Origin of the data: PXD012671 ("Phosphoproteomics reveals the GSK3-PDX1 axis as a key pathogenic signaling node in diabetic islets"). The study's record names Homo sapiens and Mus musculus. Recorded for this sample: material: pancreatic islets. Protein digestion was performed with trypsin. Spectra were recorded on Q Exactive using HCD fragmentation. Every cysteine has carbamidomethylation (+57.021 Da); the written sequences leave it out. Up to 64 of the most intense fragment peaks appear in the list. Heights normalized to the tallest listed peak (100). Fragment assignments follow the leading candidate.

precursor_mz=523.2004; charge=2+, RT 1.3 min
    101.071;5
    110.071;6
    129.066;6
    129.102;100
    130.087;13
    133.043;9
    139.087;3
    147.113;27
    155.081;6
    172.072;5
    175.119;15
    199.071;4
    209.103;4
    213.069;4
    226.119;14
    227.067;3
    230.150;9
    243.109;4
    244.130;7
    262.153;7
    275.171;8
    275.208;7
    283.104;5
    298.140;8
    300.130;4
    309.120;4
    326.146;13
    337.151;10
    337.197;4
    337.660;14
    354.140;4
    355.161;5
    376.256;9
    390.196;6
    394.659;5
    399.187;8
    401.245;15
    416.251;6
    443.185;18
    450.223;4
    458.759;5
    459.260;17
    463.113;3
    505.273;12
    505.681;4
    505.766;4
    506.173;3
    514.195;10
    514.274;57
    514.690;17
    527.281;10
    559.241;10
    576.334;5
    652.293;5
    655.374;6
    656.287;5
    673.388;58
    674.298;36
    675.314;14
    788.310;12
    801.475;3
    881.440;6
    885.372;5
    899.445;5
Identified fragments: y1 +R at 175.119 | y2 +S at 262.153 | y4 +CH at 559.241 | y6 +ND at 788.310 | y6^2 at 394.659 | y7 +P at 885.372 | y7^2 at 443.185 | a1 at 133.043 | parent-18^2 at 514.195 | parent-17^2 at 514.690 | immonium H at 110.071
Proposed sequence: CPNDCHSR
Confidence in the match: 95%
Theoretical neutral mass: 1044.3865 Da | Matched intensity: 16% | Bond coverage: 5 of 7 | Precursor neutral mass: 1044.386 Da